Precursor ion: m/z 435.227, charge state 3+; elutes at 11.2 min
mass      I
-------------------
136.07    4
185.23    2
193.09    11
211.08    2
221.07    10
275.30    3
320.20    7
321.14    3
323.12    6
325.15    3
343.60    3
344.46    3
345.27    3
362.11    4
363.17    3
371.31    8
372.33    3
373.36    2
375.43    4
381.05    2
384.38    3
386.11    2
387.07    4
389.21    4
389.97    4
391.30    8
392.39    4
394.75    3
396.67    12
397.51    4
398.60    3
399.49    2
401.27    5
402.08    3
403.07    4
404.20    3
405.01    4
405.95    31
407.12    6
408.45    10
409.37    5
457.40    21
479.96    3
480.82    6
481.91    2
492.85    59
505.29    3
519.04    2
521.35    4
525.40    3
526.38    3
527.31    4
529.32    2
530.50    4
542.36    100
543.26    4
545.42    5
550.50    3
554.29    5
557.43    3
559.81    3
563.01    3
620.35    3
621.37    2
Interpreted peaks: y5 (526.38) | y9++ (457.40) | y10++ +A (492.85) | y11++ +V (542.36) | b2 +GY (221.07) | b3 +V (320.20) | b4 +A (391.30) | a2 (193.09) | Imm-Y (136.07)
Best hit: GYVAGDSKANPPK, probability 98%
Formula: C57H90N16O19
Calculated mass: 1302.6568 Da
Intensity explained: 49%
Bonds covered: 4 of 12
From protein: Elongation factor 1-alpha 1 (eEF1alpha1, P08736)
Protein positions: 323-335
Neutral mass: 1302.659 Da

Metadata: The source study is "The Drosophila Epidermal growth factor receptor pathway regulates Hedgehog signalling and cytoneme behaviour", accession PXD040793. Sampled organism(s): Drosophila melanogaster. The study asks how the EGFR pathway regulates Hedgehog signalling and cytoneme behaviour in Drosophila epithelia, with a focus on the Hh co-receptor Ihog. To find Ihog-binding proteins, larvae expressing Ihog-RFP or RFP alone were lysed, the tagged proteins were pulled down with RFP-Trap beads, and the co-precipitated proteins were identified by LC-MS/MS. Conditions of this sample: material: whole larvae; genotype: act-Gal4, Gal80ts > UAS-Ihog-RFP; treatment: RFP-Trap pull-down of Ihog-RFP; time: 18 h transgene expression; extract: RFP-Trap immunoprecipitate. Digest: trypsin. Run on LTQ Orbitrap Velos, fragmented with CID. Low-resolution MS/MS; allow 0.5 m/z on fragment masses.